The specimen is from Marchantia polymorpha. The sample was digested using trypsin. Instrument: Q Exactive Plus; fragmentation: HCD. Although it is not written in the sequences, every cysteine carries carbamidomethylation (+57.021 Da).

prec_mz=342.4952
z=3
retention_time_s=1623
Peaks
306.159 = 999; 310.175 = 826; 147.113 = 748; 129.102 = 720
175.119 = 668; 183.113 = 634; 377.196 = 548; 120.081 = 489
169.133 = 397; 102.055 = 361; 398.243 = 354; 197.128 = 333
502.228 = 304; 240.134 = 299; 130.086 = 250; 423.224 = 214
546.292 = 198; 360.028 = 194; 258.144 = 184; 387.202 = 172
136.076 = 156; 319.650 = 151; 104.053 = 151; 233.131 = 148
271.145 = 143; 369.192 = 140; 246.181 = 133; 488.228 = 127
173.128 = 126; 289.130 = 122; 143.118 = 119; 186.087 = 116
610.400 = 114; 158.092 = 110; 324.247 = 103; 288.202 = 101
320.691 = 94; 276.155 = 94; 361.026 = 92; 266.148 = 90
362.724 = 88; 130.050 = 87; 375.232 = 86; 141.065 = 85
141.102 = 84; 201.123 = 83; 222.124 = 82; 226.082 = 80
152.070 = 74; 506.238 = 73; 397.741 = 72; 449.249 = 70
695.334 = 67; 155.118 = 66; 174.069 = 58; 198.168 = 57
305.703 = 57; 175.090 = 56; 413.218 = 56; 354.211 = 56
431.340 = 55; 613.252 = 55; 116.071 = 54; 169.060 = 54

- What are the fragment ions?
  a1 (102.055), immonium M (104.053), immonium F (120.081), y1-NH3 (158.092), y1 (175.119), b2-H2O (240.134), b2 (258.144), y2-NH3 (289.130), y2 (306.159), y3 (377.196), b3-H2O (387.202), y4-H2O (488.228), b4-H2O (502.228), y4 (506.238)

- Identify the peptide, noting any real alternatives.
  EKFDEAMR
Confidence in the match: almost certain, 99%

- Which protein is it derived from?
  Uncharacterized protein (AXG93_3217s1810, A0A176VXP9), residues 37 to 44; it is shared, with other genes numbering 1.

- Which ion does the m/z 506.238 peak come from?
  Assignment for m/z 506.238: y4, i.e. the last 4 residues (EAMR), charge 1+.